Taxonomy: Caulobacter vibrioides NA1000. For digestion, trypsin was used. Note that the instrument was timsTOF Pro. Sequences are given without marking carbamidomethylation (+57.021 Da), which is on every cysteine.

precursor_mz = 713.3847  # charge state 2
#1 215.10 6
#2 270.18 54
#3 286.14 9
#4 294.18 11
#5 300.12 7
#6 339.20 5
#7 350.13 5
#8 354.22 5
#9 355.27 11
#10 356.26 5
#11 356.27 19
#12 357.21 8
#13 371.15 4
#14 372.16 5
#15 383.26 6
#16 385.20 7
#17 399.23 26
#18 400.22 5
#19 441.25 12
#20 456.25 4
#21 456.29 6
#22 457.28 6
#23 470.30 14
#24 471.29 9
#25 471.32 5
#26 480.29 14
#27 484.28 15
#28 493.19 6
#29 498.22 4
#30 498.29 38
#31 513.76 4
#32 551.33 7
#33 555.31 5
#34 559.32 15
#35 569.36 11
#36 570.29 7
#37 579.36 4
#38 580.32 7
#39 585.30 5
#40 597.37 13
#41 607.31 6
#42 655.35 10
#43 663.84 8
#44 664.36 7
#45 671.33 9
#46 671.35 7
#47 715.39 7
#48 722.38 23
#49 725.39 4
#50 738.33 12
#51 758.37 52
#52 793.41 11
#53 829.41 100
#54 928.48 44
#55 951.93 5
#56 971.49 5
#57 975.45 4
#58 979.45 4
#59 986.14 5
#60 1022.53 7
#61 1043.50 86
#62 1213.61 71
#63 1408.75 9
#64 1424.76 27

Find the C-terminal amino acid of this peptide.
It is lysine (K).

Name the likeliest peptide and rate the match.
VLGLDVASTEFFK
Reliability: 99%
Competing matches: none

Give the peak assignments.
mz,ion
829.41,y7
1043.50,y9
1213.61,y11
270.18,b3
758.37,y6
928.48,y8
498.29,b5
399.23,int LGLD
470.30,a5
480.29,b5-H2O
597.37,b6
441.25,y3
569.36,a6
355.27,a4
294.18,y2
663.84,y12++
570.29,y4
671.35,y5
383.26,b4
607.31,y11++
579.36,b6-H2O

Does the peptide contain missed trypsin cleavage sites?
No.

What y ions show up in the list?
y2, y3, y4, y5, y6, y7, y8, y9, y11 and y12.